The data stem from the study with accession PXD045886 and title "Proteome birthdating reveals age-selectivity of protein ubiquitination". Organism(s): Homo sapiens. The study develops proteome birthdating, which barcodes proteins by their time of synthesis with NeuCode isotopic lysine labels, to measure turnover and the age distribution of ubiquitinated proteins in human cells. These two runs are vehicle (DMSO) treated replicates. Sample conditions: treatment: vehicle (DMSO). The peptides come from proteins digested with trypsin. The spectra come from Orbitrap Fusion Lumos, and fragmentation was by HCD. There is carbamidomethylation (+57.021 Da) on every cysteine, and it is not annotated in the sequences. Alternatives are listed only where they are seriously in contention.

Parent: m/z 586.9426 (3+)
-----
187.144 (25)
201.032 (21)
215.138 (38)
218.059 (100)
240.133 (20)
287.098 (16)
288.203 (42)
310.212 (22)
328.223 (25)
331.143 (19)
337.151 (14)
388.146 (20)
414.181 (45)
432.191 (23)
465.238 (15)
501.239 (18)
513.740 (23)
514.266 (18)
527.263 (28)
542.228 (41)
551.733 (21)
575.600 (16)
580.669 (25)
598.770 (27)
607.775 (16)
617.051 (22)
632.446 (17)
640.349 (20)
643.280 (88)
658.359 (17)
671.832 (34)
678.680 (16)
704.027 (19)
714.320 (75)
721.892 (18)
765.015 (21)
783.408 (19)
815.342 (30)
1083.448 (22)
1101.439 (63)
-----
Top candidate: GCITIIGGGDTATCCAK[+4.0251]
Confidence: near certain, 99%
Alternatives: none
Molecular formula: C69H115[2H]4N21O26S3 | Error: +0.6 ppm | Backbone bonds with an ion: 7 of 16 | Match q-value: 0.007 | Taxon: Homo sapiens | Measured neutral mass: 1757.806 Da
What each peak is:
643.280	y5
714.320	y6
607.775	y12++
218.059	b2
331.143	b3
432.191	b4
658.359	b6
1083.448	y11-H2O
598.770	y12-H2O++
414.181	b4-H2O
527.263	b5-H2O
640.349	b6-H2O
187.144	IT-CO internal
215.138	IT internal
287.098	GGGD internal
310.212	ITI-H2O internal
328.223	ITI internal